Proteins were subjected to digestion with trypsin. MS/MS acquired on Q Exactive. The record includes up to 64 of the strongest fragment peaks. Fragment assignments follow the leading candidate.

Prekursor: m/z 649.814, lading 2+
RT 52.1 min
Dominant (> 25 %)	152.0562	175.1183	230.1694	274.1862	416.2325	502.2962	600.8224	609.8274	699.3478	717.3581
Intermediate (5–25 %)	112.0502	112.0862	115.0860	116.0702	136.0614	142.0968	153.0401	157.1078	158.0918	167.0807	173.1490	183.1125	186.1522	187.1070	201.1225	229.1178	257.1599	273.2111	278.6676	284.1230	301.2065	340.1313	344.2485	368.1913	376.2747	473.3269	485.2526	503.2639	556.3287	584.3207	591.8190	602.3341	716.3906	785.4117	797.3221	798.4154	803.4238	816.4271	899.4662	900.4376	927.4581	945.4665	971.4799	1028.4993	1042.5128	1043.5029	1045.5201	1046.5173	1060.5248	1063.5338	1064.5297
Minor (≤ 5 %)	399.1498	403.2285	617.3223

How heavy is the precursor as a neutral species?
1297.613 Da, where the mass equals 2 times (m/z − 1.00728).

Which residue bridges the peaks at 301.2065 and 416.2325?
They sit 115.0260 apart, and that matches aspartate (D) (residue mass 115.0269).

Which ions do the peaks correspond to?
274.1862 (y2), 175.1183 (y1), 502.2962 (y4), 699.3478 (b5-H3PO4), 230.1694 (tag ion), 600.8224 (p-H3PO4 2+), 416.2325 (b2), 158.0918 (y1-NH3), 927.4581 (b7-H3PO4), 485.2526 (b3-H3PO4), 257.1599 (y2-NH3), 798.4154 (b6-H3PO4), 301.2065 (b1), 785.4117 (y7-H3PO4), 797.3221 (b5), 229.1178 (internal-VE), 584.3207 (b4-H3PO4), 273.2111 (a1), 716.3906 (y6), 112.0862 (R-NH3 immonium), 201.1225 (internal-VE-CO), 900.4376 (y8-H3PO4), 157.1078 (y1-H2O), 617.3223 (y5), 403.2285 (y3)

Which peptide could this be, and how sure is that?
- [+229.1629]-ADS[+79.9663]VDVEVR (confident)

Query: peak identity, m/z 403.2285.
The ion observed at m/z 403.2285 is y3. It represents the last 3 residues (EVR), charge 1+.

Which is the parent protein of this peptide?
Nuclear receptor corepressor 1 (NCOR1, O75376), residues 819 to 827.

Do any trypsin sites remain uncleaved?
There are none.

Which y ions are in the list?
y1, y2, y3, y4, y5 and y6.